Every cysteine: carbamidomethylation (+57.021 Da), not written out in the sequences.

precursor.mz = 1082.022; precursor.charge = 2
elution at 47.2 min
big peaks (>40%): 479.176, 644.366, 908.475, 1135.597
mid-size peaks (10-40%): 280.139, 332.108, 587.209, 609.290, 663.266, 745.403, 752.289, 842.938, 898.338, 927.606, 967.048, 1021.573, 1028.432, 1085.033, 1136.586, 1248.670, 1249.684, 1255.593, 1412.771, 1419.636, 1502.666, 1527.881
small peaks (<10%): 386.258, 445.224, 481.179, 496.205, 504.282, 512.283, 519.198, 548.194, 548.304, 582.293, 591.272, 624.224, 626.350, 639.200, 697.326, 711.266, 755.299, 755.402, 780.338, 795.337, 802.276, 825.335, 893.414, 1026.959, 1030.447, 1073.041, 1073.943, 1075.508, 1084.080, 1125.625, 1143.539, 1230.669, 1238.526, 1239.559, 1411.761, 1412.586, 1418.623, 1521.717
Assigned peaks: 644.366 y6, 1135.597 y10, 479.176 b4, 908.475 y8, 1249.684 y11+i, 745.403 y7, 752.289 b6, 1248.670 y11, 1021.573 y9, 1028.432 b8, 332.108 int. SED, 1502.666 b12-NH3, 842.938 y14^2, 1411.761 y12, 1418.623 b11, 626.350 y6-H2O, 1238.526 b10-NH3, 639.200 b5, 1230.669 y11-H2O, 504.282 int. LYLN
Candidate: FSEDCLYLNIYTPADLTK
Match confidence: very high
Monoisotopic mass: 2162.0242 Da; Share of listed intensity explained: 54%; Cleavages seen: 9 of 17; Observed mass: 2162.029 Da; Order not fixed by the main ion series: F1-D4, P13-K18

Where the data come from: Organism of origin: Ovis aries. Enzyme: trypsin. Instrument for these spectra: timsTOF Pro.